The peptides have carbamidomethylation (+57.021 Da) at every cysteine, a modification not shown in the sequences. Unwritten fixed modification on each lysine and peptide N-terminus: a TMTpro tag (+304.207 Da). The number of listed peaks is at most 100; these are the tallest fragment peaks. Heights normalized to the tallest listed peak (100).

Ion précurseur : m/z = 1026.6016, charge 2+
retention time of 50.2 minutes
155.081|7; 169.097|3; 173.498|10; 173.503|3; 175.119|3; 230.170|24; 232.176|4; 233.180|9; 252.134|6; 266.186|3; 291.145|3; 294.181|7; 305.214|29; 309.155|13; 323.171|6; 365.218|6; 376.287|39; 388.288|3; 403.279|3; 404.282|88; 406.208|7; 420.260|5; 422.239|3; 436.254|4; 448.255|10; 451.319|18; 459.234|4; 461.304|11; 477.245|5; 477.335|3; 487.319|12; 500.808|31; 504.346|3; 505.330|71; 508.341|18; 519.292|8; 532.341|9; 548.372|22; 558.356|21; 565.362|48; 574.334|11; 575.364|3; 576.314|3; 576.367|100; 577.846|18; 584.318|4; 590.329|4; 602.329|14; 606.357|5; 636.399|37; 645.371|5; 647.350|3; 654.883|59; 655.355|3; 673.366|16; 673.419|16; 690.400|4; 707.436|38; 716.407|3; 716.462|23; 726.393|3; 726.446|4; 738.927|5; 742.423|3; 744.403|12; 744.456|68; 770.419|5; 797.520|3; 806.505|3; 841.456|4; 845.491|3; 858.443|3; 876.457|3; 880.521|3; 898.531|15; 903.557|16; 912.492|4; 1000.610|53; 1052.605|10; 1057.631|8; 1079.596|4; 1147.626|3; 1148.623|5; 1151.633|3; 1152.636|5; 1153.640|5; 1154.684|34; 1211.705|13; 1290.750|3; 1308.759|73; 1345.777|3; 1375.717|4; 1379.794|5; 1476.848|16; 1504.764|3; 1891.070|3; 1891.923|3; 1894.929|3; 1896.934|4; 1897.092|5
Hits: {"VTAPAPGPGPPVAAGGK": "90%"}
Mods: only the fixed ones
Theoretical neutral mass: 2051.2025 Da
Fragment ions:
- y1, 451.32
- y2, 508.34
- y3, 565.36
- y4, 636.40
- y5, 707.44
- y6, 806.51
- y7, 903.56
- y8, 1000.61
- y8^2+, 500.81
- y9, 1057.63
- y10, 1154.68
- y10^2+, 577.85
- y11, 1211.71
- y11^2+, 606.36
- y12, 1308.76
- y12^2+, 654.88
- y13, 1379.79
- y13^2+, 690.40
- y14, 1476.85
- y14^2+, 738.93
- b1, 404.28
- b2, 505.33
- b3, 576.37
- b4, 673.42
- b5, 744.46
- b7, 898.53
- b9, 1052.61
- b12, 1345.78
- b2-18, 487.32
- b3-18, 558.36
- b5-18, 726.45
- b7-18, 880.52
- a1, 376.29
- a2, 477.34
- a3, 548.37
- a5, 716.46
- internal PG, 155.08
- internal AP, 169.10
- internal PGP, 252.13
- internal PPV, 294.18
- internal PGPG, 309.16
- internal PAPG, 323.17
- internal PPVA, 365.22
- internal PGPGP, 406.21
- internal PPVAA, 436.25
- internal PGPPV, 448.26
- internal PAPGPG, 477.25
- internal PGPPVA, 519.29
- whole tag, 305.21

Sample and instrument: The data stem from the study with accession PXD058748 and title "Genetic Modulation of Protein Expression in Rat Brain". Species sampled: Rattus norvegicus. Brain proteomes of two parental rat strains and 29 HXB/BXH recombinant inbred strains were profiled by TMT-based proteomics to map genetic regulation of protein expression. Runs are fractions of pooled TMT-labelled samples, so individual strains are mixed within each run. Recorded for this sample: material: whole brain. Proteolysis: trypsin. Spectra were acquired by HCD fragmentation; the instrument was Orbitrap Fusion.